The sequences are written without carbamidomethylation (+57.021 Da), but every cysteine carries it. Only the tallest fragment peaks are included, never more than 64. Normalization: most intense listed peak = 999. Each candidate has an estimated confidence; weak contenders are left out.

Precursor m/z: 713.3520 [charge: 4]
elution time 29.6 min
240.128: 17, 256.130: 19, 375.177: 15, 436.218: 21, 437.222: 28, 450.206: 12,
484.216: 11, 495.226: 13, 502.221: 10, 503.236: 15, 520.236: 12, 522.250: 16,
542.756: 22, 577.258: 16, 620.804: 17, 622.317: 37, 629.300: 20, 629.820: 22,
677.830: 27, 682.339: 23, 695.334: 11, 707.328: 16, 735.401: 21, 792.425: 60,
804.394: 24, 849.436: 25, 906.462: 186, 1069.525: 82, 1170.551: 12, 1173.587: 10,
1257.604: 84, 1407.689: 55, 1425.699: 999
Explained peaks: 256.130: b5++, 1170.551: y19++, 1407.689: b13-H2O+, 1425.699: b13+
First choice: KGNNPDENVVVVCNFTQVVRENYR, 35%

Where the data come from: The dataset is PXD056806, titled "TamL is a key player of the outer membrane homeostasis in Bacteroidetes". Sample source (organism): Flavobacterium johnsoniae. Sample details: medium: CYE medium. Proteolysis: trypsin. Tandem mass spectra were obtained on timsTOF Pro.